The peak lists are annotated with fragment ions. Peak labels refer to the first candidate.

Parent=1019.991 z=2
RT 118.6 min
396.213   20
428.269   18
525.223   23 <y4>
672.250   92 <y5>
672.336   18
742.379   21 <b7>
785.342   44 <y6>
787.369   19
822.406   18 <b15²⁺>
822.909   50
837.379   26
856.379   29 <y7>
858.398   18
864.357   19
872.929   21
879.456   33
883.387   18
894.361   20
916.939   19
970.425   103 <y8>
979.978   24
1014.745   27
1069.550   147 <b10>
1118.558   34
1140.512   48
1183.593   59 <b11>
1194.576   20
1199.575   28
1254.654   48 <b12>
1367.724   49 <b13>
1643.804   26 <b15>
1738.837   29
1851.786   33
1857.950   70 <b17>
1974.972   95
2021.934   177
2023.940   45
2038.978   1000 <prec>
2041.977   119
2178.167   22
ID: ALKNNSNDIVNAIM[+15.9949]ELTM[+31.9898] (prob. 0.40) or something unlisted (prob. 0.60)
Observed mass: 2037.967 Da

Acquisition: Source species: Homo sapiens. Sample details: material: esophageal biopsy. Digestion was done with trypsin. The mass spectrometer used for acquisition was timsTOF Pro 2.